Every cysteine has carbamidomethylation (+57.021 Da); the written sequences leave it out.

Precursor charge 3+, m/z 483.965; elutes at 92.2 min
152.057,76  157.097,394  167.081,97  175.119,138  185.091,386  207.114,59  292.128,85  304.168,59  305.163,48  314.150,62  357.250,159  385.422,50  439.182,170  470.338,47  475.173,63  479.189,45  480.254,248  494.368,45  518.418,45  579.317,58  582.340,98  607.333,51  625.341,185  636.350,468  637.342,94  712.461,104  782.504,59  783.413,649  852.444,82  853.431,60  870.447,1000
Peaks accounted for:
- 625.341: b7
- 357.250: y3
- 712.461: y6
- 582.340: y5-NH3
- 304.168: b7-H2O++
- 607.333: b7-H2O
- 470.338: y4
Candidates:
#1 ARPAATGILELPLK (prob. 90%)
Mods: none
Elemental formula: C66H116N18O18
Intensity explained: 14%
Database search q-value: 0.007
Residues whose order the peaks leave open: A1-G7, L9-E10, P12-K14

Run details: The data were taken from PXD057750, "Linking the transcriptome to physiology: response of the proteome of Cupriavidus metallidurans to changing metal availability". The sample was prepared from Cupriavidus metallidurans CH34. Recorded for this sample: medium: Tris-buffered mineral salt medium with sodium gluconate. The enzyme used for digestion was trypsin. The measurements used Orbitrap Exploris 480 as the mass spectrometer and HCD for fragmentation.